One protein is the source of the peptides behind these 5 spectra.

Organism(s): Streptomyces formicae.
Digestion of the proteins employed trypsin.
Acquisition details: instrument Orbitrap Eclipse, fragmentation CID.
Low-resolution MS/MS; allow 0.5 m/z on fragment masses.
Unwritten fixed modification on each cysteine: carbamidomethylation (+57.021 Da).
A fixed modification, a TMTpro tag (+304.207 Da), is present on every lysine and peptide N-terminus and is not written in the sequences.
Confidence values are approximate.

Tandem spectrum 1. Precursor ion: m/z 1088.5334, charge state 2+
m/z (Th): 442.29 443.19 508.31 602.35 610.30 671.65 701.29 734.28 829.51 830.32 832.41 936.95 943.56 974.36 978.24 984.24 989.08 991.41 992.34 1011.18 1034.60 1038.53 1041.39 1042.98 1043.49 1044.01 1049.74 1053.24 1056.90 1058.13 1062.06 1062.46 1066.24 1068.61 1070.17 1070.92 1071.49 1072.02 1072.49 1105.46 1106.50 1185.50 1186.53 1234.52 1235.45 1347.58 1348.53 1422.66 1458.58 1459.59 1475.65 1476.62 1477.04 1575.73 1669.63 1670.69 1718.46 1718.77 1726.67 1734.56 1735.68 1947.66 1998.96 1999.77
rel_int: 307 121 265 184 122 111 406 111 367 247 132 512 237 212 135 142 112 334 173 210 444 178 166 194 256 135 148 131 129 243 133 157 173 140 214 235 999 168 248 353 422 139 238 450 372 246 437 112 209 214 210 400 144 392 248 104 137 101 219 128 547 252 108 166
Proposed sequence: HCVQLENCCYGK
Certainty: 0.99
Fragment ions:
- y2, 508.31
- y5, 991.41
- y6, 1105.46
- y7, 1234.52
- y8, 1347.58
- y9, 1475.65
- b1, 442.29
- b2, 602.35
- b3, 701.29
- b4, 829.51
- b6, 1071.49
- b7, 1185.50
- y5-NH3, 974.36
- y9-NH3, 1458.58
- a6, 1043.49
- b1 isotope, 443.19
- b4 isotope, 830.32
- y5 isotope, 992.34
- y7 isotope, 1235.45
- y9-NH3 isotope, 1459.59

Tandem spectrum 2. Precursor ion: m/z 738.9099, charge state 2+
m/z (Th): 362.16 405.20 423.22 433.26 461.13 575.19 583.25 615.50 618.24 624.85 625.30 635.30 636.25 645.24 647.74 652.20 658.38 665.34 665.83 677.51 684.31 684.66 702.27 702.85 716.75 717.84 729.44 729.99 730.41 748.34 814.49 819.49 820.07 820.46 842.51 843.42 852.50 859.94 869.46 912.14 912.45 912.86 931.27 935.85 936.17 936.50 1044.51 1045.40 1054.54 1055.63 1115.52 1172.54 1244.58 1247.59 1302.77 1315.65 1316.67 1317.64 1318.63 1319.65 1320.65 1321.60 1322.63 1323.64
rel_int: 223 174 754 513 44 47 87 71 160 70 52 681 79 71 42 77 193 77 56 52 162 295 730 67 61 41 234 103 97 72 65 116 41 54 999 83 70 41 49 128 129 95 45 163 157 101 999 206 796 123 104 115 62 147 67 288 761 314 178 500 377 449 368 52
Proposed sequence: GAPQAIPDFTR
Certainty: 0.99
Fragment ions:
- y3, 423.22
- y5, 635.30
- y6, 748.34
- y7, 819.49
- y9, 1044.51
- y10, 1115.52
- b1, 362.16
- b2, 433.26
- b4, 658.38
- b5, 729.44
- b6, 842.51
- b8, 1054.54
- b10, 1302.77
- y5-NH3, 618.24
- a6, 814.49
- a2 or y3-H2O, 405.20
- prec-H2O 2+, 729.99
- y5 isotope, 636.25
- b6 isotope, 843.42
- y9 isotope, 1045.40
- b8 isotope, 1055.63

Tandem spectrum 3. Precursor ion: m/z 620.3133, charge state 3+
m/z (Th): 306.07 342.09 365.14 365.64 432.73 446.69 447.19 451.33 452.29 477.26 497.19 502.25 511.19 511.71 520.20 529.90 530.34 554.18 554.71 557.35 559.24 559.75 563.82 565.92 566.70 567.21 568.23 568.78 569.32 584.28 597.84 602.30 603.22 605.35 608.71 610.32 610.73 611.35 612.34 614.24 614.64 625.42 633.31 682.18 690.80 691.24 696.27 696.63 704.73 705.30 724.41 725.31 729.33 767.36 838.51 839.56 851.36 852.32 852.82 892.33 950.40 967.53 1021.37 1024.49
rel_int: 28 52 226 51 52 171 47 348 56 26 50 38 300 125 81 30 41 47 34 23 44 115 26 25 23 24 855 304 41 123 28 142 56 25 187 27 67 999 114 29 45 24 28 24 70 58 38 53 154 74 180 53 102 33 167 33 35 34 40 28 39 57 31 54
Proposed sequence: GDHDYENLCK
Certainty: 0.99
Fragment ions:
- y1, 451.33
- y2, 611.35
- y3, 724.41
- y4, 838.51
- y5, 967.53
- y6 2+, 565.92
- b2, 477.26
- b4, 729.33
- b4 2+, 365.14
- b5, 892.33
- b5 2+, 446.69
- b6, 1021.37
- b6 2+, 511.19
- b7 2+, 568.23
- b9 2+, 704.73
- y1 isotope, 452.29
- y2 isotope, 612.34
- y3 isotope, 725.31
- y4 isotope, 839.56

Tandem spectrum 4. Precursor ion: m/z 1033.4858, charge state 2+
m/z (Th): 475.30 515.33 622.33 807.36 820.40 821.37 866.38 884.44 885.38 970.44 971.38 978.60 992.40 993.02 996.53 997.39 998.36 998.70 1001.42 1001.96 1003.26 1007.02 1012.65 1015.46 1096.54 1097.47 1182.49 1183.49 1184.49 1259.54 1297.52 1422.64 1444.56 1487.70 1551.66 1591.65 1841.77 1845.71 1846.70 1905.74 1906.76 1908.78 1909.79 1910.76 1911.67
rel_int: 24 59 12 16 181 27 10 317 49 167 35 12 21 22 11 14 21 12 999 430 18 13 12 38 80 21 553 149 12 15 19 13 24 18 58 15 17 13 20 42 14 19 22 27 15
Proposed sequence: GLM[Oxidation]FDPDYYEGPWR
Certainty: 0.99
Fragment ions:
- y4, 515.33
- y6, 807.36
- y7, 970.44
- y9, 1182.49
- y11, 1444.56
- b2, 475.30
- b3, 622.33
- b5, 884.44
- b7, 1096.54
- b8, 1259.54
- b9, 1422.64
- b10, 1551.66
- b5-H2O, 866.38
- b5 isotope, 885.38
- y7 isotope, 971.38
- b7 isotope, 1097.47
- y9 isotope, 1183.49

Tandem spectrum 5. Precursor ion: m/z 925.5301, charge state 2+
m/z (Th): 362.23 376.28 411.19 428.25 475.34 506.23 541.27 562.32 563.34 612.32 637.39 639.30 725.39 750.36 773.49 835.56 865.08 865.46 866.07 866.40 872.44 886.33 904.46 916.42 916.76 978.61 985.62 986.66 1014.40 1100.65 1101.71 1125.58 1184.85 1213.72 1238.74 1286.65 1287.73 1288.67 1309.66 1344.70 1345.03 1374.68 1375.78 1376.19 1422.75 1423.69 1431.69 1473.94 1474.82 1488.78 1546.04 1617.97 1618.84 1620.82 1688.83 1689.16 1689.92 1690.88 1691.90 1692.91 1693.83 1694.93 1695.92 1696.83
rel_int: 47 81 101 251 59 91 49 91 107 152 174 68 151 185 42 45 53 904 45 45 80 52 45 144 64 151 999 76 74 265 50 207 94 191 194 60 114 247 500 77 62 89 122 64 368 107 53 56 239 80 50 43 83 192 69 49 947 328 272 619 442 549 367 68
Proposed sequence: GGSMIDLFLAIPGVR
Certainty: 0.99
Fragment ions:
- y4, 428.25
- y5, 541.27
- y6, 612.32
- y7, 725.39
- y8, 872.44
- y9, 985.62
- y10, 1100.65
- y11, 1213.72
- y12, 1344.70
- y13, 1431.69
- y14, 1488.78
- b1, 362.23
- b3, 506.23
- b4, 637.39
- b5, 750.36
- b6, 865.46
- b7, 978.61
- b8, 1125.58
- b9, 1238.74
- b10, 1309.66
- b11, 1422.75
- y4-NH3, 411.19
- prec-H2O 2+, 916.42
- y9 isotope, 986.66
- y10 isotope, 1101.71
- b11 isotope, 1423.69

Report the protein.
Glycosyl hydrolase family 109 protein (KY5_0521, A0A291Q1E4).

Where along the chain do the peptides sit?
GGSMIDLFLAIPGVR (92-106), GDHDYENLCK (139-148), HCVQLENCCYGK (204-215), GLMFDPDYYEGPWR (245-258), GAPQAIPDFTR (454-464).

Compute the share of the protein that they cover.
covered=62; length=481 residues; coverage=13%